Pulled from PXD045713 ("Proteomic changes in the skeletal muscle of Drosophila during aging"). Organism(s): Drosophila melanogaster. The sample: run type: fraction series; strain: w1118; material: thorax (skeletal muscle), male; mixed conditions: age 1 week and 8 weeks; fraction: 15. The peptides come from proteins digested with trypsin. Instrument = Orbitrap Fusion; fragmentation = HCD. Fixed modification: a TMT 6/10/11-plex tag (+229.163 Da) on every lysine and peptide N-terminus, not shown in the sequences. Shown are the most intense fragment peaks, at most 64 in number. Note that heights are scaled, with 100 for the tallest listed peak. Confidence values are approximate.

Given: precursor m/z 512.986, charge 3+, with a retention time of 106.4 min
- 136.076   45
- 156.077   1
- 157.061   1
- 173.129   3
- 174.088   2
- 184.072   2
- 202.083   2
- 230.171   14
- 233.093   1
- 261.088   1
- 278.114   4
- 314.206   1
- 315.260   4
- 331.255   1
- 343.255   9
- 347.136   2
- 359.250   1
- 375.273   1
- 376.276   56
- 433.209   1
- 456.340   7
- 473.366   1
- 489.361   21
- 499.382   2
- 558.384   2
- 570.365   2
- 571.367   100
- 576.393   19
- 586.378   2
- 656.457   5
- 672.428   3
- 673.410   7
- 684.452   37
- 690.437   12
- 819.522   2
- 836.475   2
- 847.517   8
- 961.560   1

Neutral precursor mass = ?
(m/z − 1.00728) × 3 = 1535.936 Da.

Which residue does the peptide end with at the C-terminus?
Lysine, symbol K.

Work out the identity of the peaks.
376.276 → y1 +K
489.361 → y2 +L
576.393 → y3 +S
690.437 → y4 +N
343.255 → b1 +I
456.340 → b2 +L
571.367 → b3 +D
684.452 → b4 +I
847.517 → b5 +Y
961.560 → b6 +N
359.250 → y1-NH3
558.384 → y3-H2O
672.428 → y4-H2O
673.410 → y4-NH3
836.475 → y5-NH3
315.260 → a1
656.457 → a4
819.522 → a5
174.088 → int. NS-CO
184.072 → int. NS-H2O
202.083 → int. NS
278.114 → int. YN
136.076 → Imm-Y
230.171 → whole tag

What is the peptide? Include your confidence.
* ILDIYNSLK [firm, 99%]